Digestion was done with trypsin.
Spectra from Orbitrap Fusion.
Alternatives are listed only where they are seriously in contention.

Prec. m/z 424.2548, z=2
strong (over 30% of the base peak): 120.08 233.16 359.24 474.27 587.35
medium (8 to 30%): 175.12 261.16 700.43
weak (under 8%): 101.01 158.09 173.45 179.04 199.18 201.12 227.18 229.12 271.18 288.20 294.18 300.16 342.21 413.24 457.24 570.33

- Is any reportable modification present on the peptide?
  Negative.

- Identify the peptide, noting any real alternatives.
  FLIDALR - 99%

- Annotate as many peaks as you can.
  587.35  y5
233.16  a2
120.08  imm F
474.27  y4
359.24  y3
261.16  b2
700.43  y6
175.12  y1
300.16  int. IDA
199.18  int. LI-CO
271.18  y2-NH3
342.21  y3-NH3
570.33  y5-NH3
457.24  y4-NH3
288.20  y2
229.12  int. ID
158.09  y1-NH3
413.24  int. LIDA
294.18  y5++
227.18  int. LI
201.12  int. ID-CO

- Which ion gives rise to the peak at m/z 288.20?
  Peak at m/z 288.20, assigned y2: the last 2 residues (LR), charge 1+.

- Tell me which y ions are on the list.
  y1, y2, y3, y4, y5 and y6.